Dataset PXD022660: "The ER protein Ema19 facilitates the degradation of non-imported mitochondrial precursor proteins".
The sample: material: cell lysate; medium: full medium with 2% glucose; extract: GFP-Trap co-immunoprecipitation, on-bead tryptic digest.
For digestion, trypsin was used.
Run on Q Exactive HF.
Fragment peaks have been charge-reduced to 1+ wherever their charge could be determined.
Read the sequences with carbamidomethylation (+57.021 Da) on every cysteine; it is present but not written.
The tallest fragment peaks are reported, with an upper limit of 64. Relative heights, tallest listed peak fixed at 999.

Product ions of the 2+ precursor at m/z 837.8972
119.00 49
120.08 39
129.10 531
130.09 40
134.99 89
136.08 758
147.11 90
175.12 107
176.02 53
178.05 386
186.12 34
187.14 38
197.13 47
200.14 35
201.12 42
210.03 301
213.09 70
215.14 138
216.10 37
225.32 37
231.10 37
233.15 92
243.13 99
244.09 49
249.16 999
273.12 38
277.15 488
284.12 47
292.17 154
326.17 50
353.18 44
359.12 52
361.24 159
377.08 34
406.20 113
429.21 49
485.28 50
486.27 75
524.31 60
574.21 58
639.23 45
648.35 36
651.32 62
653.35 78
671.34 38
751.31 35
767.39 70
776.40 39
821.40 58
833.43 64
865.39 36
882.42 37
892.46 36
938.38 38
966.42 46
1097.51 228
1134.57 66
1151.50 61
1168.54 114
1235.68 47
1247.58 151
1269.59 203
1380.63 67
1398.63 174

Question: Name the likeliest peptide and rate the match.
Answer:
* YLETASQDNEYKTL: 0.99

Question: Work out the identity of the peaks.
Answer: y_2 = 233.15; y_3 = 361.24; y_4 = 524.31; y_5 = 653.35; y_6 = 767.39; y_7 = 882.42; y_9 = 1097.51; y_10 = 1168.54; y_11 = 1269.59; y_12 = 1398.63; b_2 = 277.15; b_3 = 406.20; y_2-H2O = 215.14; y_7-NH3 = 865.39; y_12-H2O = 1380.63; a_2 = 249.16; internal ET-H2O = 213.09; internal SQ = 216.10; internal ET = 231.10; internal LE = 243.13; internal QD = 244.09; internal YK = 292.17; internal DNE = 359.12; imm(Y) = 136.08

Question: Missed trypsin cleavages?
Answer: Total missed: 1 (after K12).

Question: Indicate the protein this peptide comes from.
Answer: ATP-dependent RNA helicase DBP2 (DBP2, P24783, Saccharomyces cerevisiae), residues 351 to 364.

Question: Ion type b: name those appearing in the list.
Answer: b2 and b3.